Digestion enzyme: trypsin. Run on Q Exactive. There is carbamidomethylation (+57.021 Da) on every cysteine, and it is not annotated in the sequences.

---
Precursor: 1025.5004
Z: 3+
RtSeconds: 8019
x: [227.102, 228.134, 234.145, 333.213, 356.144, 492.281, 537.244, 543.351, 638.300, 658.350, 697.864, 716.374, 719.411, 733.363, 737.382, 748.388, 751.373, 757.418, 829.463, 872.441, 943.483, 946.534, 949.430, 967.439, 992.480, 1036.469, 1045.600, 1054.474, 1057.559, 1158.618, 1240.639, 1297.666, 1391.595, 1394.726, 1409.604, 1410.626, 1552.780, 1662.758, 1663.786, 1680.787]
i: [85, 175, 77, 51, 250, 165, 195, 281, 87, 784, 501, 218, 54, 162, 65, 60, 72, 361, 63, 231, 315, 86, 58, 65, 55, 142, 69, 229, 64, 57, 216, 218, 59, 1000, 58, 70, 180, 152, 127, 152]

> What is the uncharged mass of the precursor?
In daltons, 3073.479, from (m/z − 1.00728) × 3.

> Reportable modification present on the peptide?
Negative.

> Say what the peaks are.
658.350	y6+
757.418	y7+
872.441	y8+
943.483	y9+
1240.639	y12+
1297.666	y13+
1394.726	y14+
697.864	y14++
748.388	y15++
1552.780	y16+
537.244	b5+
638.300	b6+
751.373	b7+
967.439	b9+
1054.474	b10+
1409.604	b13+
1680.787	b16+
733.363	b7-H2O+
949.430	b9-H2O+
1036.469	b10-H2O+
1391.595	b13-H2O+
1662.758	b16-H2O+
227.102	internal PE
356.144	internal PEE

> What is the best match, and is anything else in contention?
ENGHVTISESPEELGTPGPSLADVPGLESR
Chance of being right: 99%

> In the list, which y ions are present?
y6, y7, y8, y9, y12, y13, y14, y15 and y16.